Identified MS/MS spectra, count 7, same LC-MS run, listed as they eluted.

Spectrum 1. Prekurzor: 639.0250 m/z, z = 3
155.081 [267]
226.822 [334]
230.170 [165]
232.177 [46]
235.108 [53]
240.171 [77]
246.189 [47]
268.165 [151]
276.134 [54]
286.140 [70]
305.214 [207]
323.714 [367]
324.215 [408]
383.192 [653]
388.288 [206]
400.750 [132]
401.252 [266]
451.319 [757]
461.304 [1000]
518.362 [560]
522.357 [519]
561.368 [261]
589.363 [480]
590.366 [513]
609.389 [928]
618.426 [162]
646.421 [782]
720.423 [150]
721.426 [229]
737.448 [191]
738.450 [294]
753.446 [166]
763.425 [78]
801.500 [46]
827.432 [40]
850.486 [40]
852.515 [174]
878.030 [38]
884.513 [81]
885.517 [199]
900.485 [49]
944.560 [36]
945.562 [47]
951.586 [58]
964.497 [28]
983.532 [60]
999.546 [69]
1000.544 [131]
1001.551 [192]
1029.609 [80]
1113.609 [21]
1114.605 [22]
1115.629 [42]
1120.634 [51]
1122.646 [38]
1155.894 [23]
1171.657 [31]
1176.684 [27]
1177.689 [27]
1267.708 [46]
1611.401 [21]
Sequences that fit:
  (+304.21)-ATYIVVHDGM(+15.99)GK(+304.21) | 90%
Mass error: +0.1 ppm
Intensity explained: 13%
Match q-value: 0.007
Measured neutral mass: 1914.053 Da
Labelled peaks: y1+ at 451.32 | y5+ at 827.43 | y6+ at 964.50 | b4+ at 753.45 | b5+ at 852.52 | b6+ at 951.59 | y5-CH4SO+ at 763.43 | y6-CH4SO+ at 900.49 | intact tag at 305.21

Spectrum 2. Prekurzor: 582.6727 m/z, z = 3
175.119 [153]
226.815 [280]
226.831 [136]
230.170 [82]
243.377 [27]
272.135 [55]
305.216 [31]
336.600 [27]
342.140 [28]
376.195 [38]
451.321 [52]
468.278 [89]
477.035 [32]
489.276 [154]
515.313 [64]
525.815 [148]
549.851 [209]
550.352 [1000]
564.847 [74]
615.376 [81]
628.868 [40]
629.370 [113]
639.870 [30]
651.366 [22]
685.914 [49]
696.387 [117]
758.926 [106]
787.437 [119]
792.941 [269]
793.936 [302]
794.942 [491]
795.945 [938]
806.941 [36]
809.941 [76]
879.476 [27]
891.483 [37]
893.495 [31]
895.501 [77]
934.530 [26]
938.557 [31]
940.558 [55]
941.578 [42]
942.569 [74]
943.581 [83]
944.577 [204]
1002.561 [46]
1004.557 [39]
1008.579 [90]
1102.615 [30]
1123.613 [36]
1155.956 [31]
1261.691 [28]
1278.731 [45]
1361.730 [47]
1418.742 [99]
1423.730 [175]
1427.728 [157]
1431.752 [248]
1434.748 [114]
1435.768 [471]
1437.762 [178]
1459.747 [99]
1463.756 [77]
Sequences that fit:
  (+304.21)-YIDK(+304.21)ELSNR | 90%
Mass error: -0.3 ppm
Intensity explained: 13%
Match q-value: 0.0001
Measured neutral mass: 1744.996 Da
Labelled peaks: y1+ at 175.12 | y3+ at 376.20 | y4+ at 489.28 | y6++ at 525.82 | y8+ at 1278.73 | y8++ at 639.87 | b1+ at 468.28 | b3+ at 696.39 | b4++ at 564.85 | b5++ at 629.37 | b6++ at 685.91 | y2-NH3+ at 272.14 | intact tag at 305.22

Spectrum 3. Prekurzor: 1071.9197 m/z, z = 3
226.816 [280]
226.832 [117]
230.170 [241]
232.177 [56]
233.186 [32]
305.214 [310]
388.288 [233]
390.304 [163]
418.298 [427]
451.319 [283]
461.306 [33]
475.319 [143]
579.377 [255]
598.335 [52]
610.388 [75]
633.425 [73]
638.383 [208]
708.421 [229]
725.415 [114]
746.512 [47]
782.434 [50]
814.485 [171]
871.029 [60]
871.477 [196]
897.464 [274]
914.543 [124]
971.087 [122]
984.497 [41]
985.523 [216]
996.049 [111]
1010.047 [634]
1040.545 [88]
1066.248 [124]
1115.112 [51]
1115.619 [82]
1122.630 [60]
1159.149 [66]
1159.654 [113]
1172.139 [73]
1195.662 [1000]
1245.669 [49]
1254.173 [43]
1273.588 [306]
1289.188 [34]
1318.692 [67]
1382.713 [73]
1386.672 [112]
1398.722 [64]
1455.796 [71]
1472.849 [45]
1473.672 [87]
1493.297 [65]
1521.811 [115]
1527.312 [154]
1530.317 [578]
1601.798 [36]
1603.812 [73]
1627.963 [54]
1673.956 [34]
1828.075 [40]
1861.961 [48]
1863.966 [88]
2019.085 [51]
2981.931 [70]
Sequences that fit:
  (+304.21)-IGYSGDSSSDISLK(+304.21)PLNYEQK(+304.21) | 99%
Mass error: -0.4 ppm
Intensity explained: 68%
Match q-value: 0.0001
Measured neutral mass: 3212.737 Da
Labelled peaks: y1+ at 451.32 | y2+ at 579.38 | y3+ at 708.42 | y4+ at 871.48 | y5+ at 985.52 | y7+ at 1195.66 | y7++ at 598.34 | y8+ at 1627.96 | y8++ at 814.49 | y9++ at 871.03 | y10+ at 1828.08 | y10++ at 914.54 | y11++ at 971.09 | y15++ at 1159.15 | y20++ at 1398.72 | b1+ at 418.30 | b2+ at 475.32 | b3+ at 638.38 | b4+ at 725.42 | b5+ at 782.43 | b6+ at 897.46 | b7+ at 984.50 | b10+ at 1273.59 | b11+ at 1386.67 | b14+ at 2019.09 | b14++ at 1010.05 | b16++ at 1115.11 | b17++ at 1172.14 | a1+ at 390.30 | a3+ at 610.39 | p-NH3+++ at 1066.25 | internal-SLK(+304.21) at 633.43 | internal-ISLK(+304.21) at 746.51 | intact tag at 305.21 | b16++ isotope at 1115.62 | y15++ isotope at 1159.65

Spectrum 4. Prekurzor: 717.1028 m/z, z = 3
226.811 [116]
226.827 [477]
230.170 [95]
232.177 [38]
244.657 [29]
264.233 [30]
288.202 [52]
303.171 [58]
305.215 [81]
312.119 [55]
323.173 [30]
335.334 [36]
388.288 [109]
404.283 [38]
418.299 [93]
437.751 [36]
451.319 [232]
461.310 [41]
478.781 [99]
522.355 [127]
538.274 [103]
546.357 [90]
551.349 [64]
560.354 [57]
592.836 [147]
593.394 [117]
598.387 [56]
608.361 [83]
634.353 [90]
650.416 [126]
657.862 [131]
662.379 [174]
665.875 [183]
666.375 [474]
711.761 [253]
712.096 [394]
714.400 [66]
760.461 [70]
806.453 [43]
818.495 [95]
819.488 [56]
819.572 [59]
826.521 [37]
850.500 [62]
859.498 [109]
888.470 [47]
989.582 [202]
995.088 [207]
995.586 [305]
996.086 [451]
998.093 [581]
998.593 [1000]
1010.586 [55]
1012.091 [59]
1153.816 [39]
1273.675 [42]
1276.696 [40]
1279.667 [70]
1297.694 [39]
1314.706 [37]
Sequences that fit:
  (+304.21)-RVAEALRDDLLAAK(+304.21) | 90%
Mass error: -0.5 ppm
Intensity explained: 12%
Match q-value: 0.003
Measured neutral mass: 2148.287 Da
Labelled peaks: y1+ at 451.32 | y2+ at 522.36 | y3+ at 593.39 | y5+ at 819.57 | b1+ at 461.31 | b4+ at 760.46 | b8++ at 608.36 | b9++ at 665.88 | intact tag at 305.22

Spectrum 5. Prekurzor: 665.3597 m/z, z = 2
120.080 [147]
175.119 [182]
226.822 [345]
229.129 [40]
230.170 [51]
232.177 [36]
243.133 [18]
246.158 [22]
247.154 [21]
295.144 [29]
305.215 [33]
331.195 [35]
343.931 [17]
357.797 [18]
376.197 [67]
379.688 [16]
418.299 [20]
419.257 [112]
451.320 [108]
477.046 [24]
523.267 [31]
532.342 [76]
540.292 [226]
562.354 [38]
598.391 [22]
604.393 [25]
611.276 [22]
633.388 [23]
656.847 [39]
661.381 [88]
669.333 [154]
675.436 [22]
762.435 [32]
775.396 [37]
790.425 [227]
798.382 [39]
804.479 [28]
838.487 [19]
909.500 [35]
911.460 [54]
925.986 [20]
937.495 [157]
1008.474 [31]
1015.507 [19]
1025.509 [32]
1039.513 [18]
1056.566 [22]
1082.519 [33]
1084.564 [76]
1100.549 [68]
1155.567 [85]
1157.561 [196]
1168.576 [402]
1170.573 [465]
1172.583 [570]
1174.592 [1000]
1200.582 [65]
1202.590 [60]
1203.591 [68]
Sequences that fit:
  (+304.21)-NLEEFFAR | 99%
Mass error: -0.1 ppm
Intensity explained: 32%
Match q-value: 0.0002
Measured neutral mass: 1328.705 Da
Labelled peaks: y1+ at 175.12 | y2+ at 246.16 | y4+ at 540.29 | y5+ at 669.33 | y6+ at 798.38 | y7+ at 911.46 | b1+ at 419.26 | b2+ at 532.34 | b3+ at 661.38 | b4+ at 790.43 | b5+ at 937.50 | b6+ at 1084.56 | y2-NH3+ at 229.13 | y3-NH3+ at 376.20 | y4-NH3+ at 523.27 | a3+ at 633.39 | a4+ at 762.44 | a5+ at 909.50 | a6+ at 1056.57 | p-NH3++ at 656.85 | Imm-F at 120.08 | intact tag at 305.22

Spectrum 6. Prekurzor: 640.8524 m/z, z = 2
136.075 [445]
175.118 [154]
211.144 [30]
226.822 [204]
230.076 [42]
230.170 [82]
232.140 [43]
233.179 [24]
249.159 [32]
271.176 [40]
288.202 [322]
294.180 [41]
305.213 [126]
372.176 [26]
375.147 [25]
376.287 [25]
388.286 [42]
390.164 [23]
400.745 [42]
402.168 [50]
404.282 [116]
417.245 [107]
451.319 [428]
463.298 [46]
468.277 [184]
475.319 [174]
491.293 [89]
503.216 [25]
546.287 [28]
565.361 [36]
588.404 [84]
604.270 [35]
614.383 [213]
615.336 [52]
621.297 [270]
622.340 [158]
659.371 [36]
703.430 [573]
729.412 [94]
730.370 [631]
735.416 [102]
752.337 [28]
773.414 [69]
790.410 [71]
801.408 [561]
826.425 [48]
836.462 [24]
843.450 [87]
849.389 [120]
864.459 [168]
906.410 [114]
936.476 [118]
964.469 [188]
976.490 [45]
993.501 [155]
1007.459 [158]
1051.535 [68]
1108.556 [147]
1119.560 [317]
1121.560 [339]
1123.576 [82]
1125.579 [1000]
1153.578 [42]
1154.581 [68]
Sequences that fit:
  (+304.21)-WMIEELR | 99%
Mass error: -1.3 ppm
Intensity explained: 16%
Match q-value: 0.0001
Measured neutral mass: 1279.690 Da
Labelled peaks: y1+ at 175.12 | y2+ at 288.20 | y3+ at 417.25 | y4+ at 546.29 | y5+ at 659.37 | y6+ at 790.41 | b1+ at 491.29 | b3+ at 735.42 | b4+ at 864.46 | b5+ at 993.50 | y2-NH3+ at 271.18 | a1+ at 463.30 | a4+ at 836.46 | intact tag at 305.21

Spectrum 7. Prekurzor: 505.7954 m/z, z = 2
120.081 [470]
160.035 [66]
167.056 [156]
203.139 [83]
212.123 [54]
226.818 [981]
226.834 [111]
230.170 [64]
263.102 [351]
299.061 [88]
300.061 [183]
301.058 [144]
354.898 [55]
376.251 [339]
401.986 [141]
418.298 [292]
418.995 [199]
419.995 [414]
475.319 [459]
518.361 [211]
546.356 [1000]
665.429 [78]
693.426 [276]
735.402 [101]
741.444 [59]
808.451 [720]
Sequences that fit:
  (+304.21)-LGAFDAL | 95%
Mass error: -0.6 ppm
Intensity explained: 56%
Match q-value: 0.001
Measured neutral mass: 1009.576 Da
Labelled peaks: y2+ at 203.14 | b1+ at 418.30 | b2+ at 475.32 | b3+ at 546.36 | b4+ at 693.43 | b5+ at 808.45 | a3+ at 518.36 | a4+ at 665.43 | internal-FD at 263.10 | Imm-F at 120.08

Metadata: The digest was prepared with trypsin. Instrument used: Orbitrap Fusion Lumos.